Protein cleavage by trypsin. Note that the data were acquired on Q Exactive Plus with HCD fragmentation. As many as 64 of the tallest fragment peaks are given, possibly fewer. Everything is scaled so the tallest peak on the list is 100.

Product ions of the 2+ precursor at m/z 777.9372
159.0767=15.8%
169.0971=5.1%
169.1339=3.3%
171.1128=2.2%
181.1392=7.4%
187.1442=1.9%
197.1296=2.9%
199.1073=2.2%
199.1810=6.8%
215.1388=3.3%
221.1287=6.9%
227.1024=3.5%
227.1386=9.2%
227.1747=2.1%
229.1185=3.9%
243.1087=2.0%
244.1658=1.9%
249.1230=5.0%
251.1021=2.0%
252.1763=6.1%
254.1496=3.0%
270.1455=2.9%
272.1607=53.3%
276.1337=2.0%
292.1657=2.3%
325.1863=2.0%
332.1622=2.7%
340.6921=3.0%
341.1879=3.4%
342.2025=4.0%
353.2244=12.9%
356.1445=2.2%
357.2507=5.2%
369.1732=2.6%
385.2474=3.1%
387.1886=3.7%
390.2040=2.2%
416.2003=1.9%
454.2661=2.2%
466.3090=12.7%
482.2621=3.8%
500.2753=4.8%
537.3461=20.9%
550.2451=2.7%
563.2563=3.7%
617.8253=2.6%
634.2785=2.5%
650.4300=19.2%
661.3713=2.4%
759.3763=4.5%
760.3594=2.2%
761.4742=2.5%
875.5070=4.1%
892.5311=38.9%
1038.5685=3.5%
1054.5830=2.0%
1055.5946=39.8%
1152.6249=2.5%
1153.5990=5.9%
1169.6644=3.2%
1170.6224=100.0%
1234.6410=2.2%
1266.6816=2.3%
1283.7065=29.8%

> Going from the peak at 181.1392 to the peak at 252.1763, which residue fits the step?
The spacing comes out at 71.0371. That corresponds to alanine (A), residue mass 71.0371.

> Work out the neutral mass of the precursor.
Applying (m/z − 1.00728) × 2 yields 1553.860 Da.

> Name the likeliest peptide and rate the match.
TGLIDYNQLALTAR[Label:13C(6)] 99%

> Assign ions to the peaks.
- 1170.6224: y10
- 272.1607: b3
- 1055.5946: y9
- 892.5311: y8
- 1283.7065: y11
- 537.3461: y5
- 650.4300: y6
- 159.0767: b2
- 353.2244: y3
- 466.3090: y4
- 181.1392: y1
- 199.1810: int. LI-CO
- 252.1763: y2
- 1153.5990: y10-NH3
- 357.2507: a4
- 500.2753: b5
- 875.5070: y8-NH3
- 342.2025: int. LID
- 229.1185: int. ID
- 482.2621: b5-H2O
- 1038.5685: y9-NH3
- 215.1388: int. LT
- 385.2474: b4
- 254.1496: b3-H2O
- 197.1296: int. LT-H2O
- 1266.6816: y11-NH3
- 760.3594: b7-NH3
- 171.1128: int. GL
- 227.1747: int. LI
- 243.1087: int. NQ
- 187.1442: int. LT-CO
- 244.1658: a3

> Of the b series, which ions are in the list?
b2, b3, b4 and b5.

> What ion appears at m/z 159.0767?
m/z 159.0767 represents b2, namely the first 2 residues (TG), charge 1+.

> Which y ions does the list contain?
y1, y2, y3, y4, y5, y6, y8, y9, y10 and y11.

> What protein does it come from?
Serine hydroxymethyltransferase, mitochondrial (SHMT2, P34897), residues 201 to 214.